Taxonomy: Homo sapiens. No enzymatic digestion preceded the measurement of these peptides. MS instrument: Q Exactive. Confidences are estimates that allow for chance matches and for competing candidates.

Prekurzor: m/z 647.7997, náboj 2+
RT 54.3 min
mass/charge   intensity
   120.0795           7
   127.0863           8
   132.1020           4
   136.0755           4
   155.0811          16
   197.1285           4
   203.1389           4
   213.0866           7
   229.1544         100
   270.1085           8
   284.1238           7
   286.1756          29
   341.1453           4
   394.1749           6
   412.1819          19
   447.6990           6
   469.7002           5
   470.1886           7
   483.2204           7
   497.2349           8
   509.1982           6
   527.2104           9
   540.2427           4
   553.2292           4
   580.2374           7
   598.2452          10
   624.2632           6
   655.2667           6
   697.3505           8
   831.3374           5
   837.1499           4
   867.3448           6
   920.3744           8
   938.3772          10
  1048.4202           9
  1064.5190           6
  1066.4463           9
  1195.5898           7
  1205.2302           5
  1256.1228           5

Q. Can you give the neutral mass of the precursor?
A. 1293.585 Da, i.e. (m/z − 1.00728) × 2.

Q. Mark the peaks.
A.
m/z 229.1544: y2
m/z 286.1756: y3
m/z 412.1819: int. PDAAG
m/z 155.0811: int. GP
m/z 598.2452: b7
m/z 938.3772: b11
m/z 1066.4463: b13
m/z 527.2104: b6
m/z 127.0863: int. GP-28
m/z 920.3744: b11-18
m/z 270.1085: int. GPD
m/z 697.3505: y8
m/z 213.0866: int. PD
m/z 580.2374: b7-18
m/z 284.1238: int. PDA
m/z 509.1982: b6-18
m/z 655.2667: b8
m/z 867.3448: b10
m/z 341.1453: b4
m/z 132.1020: y1

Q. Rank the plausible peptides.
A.
1. DAGPDAAGPDAAGPL (secure)